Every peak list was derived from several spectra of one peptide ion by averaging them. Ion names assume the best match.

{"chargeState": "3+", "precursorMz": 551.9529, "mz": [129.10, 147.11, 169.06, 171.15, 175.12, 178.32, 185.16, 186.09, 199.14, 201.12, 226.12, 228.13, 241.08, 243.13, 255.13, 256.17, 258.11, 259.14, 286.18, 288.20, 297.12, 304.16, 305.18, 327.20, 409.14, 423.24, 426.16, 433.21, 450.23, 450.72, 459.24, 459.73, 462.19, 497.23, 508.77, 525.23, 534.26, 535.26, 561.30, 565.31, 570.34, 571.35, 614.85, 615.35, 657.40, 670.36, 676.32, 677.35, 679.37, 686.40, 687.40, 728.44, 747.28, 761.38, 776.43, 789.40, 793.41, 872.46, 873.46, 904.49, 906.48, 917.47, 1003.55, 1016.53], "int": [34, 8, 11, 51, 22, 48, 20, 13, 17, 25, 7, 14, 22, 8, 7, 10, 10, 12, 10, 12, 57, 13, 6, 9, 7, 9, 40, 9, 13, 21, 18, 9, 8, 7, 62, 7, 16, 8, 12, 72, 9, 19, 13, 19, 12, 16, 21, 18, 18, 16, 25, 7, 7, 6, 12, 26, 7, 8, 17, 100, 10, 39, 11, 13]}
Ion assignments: [(175.12, "y1"), (304.16, "y2"), (433.21, "y3"), (561.30, "y4"), (676.32, "y5"), (789.40, "y6"), (917.47, "y7"), (459.24, "y7^2"), (1016.53, "y8"), (508.77, "y8^2"), (565.31, "y9^2"), (614.85, "y10^2"), (679.37, "y11^2"), (169.06, "b2"), (297.12, "b3"), (426.16, "b4"), (525.23, "b5"), (450.23, "y7-H2O^2"), (450.72, "y7-NH3^2"), (670.36, "y11-H2O^2"), (409.14, "b4-NH3"), (497.23, "a5"), (186.09, "GQ internal"), (228.13, "VQ internal"), (258.11, "QE internal"), (459.73, "y7^2 isotope"), (615.35, "y10^2 isotope")]
Peptide call: E(-18.01)GQEVIVQIDKEER
Est. probability: 0.99
PTMs: cyclisation to pyroglutamate on E1
Theoretical neutral mass: 1652.8370 Da
Cleavages seen: 12 of 13
Organism: Escherichia coli
Residues the ladder does not order: E1-G2

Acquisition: Taxon: Escherichia coli. Note that fragmentation was by HCD.